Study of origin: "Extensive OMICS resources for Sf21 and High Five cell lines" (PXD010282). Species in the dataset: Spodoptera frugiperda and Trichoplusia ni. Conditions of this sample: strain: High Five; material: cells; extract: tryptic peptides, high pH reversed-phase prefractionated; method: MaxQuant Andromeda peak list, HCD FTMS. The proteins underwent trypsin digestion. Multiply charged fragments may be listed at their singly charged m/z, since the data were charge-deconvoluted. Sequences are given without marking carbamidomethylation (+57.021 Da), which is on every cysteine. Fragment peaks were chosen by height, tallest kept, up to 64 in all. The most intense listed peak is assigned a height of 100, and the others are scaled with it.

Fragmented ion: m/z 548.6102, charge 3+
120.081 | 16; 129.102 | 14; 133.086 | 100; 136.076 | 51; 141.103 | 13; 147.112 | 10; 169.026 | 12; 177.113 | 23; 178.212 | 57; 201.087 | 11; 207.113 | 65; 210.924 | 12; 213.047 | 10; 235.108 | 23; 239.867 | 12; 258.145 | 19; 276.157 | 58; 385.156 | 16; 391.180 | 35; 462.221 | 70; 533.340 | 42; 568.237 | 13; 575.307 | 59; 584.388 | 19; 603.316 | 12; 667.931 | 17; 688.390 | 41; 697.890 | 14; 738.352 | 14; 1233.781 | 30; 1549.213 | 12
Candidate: SFYTSVAEALLAN[+0.9840]EK, 99%
Elemental formula: C74H114N16O26
Error: -0.2 ppm
Share of listed intensity explained: 55%
Bonds covered: 7 of 14
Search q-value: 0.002
Identified fragments:
* 120.081 = immonium F
* 129.102 = y1-H2O
* 136.076 = immonium Y
* 147.112 = y1
* 201.087 = int(AE)
* 207.113 = a2
* 235.108 = b2
* 258.145 = y2-H2O
* 276.157 = y2
* 391.180 = y3
* 462.221 = y4
* 568.237 = b5-H2O
* 575.307 = y5
* 688.390 = y6
* 738.352 = b7-H2O